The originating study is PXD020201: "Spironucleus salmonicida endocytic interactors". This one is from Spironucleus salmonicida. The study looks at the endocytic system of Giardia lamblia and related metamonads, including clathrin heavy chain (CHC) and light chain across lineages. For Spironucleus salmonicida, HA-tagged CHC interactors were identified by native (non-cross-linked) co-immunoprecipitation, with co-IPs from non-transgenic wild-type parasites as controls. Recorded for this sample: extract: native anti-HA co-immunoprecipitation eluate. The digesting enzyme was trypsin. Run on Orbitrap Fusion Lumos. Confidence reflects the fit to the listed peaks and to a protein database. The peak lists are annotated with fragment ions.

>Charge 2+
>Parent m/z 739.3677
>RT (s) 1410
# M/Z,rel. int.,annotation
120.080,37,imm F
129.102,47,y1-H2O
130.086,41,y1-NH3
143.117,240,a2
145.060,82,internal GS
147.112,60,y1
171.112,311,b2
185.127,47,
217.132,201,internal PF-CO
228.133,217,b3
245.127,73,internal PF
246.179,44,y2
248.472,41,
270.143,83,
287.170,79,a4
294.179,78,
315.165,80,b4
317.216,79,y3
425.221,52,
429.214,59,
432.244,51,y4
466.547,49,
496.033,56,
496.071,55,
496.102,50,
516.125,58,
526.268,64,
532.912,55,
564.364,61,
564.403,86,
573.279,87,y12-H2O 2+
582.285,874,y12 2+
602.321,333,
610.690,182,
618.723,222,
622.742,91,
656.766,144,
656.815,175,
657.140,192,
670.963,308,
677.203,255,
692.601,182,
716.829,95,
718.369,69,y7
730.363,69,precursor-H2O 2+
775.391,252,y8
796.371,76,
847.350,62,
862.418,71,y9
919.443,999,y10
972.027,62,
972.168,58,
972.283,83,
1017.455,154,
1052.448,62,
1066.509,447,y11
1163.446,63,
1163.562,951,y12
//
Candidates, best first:
1. GLGSPFGSGSQADAVK | very strong
PTMs: none | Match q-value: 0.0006 | Protein's organism: Spironucleus salmonicida | Precursor neutral mass: 1476.721 Da